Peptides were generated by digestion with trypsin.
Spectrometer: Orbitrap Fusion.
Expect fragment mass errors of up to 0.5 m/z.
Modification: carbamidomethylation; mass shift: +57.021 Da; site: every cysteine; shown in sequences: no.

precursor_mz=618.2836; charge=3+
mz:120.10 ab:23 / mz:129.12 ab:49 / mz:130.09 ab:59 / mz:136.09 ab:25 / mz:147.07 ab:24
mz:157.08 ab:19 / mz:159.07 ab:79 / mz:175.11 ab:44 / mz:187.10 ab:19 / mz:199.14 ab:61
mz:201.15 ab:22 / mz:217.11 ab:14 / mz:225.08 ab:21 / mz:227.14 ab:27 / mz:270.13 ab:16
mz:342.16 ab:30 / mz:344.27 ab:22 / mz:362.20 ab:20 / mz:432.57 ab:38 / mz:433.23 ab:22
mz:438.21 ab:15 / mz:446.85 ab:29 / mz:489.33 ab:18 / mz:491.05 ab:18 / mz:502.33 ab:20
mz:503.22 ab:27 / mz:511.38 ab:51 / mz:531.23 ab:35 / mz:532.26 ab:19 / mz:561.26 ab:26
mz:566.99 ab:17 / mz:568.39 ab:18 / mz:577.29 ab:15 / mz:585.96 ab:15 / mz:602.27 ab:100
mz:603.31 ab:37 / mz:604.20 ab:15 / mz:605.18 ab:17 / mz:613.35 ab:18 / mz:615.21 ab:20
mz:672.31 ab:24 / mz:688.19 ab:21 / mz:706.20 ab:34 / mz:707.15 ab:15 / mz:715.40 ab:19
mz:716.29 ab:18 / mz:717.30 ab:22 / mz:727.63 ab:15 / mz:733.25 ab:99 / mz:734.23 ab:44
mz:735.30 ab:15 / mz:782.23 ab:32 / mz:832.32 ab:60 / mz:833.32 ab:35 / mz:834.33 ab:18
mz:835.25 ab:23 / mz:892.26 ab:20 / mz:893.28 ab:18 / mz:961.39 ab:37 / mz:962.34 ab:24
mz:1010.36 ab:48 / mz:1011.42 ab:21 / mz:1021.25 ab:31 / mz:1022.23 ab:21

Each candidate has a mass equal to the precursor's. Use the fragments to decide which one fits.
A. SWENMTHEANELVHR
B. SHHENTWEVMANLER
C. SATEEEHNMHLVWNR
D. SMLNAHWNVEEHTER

Choice B (SHHENTWEVMANLER). Matched b and y ions: 3 for A, 15 for B, 5 for C and 1 for D.

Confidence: 99%
Matched peaks: [(175.11, "y1"), (531.23, "y4"), (602.27, "y5"), (733.25, "y6"), (832.32, "y7"), (961.39, "y8"), (225.08, "b2"), (362.20, "b3"), (491.05, "b4"), (605.18, "b5"), (706.20, "b6"), (892.26, "b7"), (446.85, "b7++"), (1021.25, "b8"), (511.38, "b8++"), (157.08, "y1-H2O"), (688.19, "b6-H2O"), (502.33, "b8-H2O++"), (159.07, "imm(W)"), (603.31, "y5 M+1"), (707.15, "b6 M+1"), (734.23, "y6 M+1"), (833.32, "y7 M+1"), (962.34, "y8 M+1"), (1022.23, "b8 M+1")]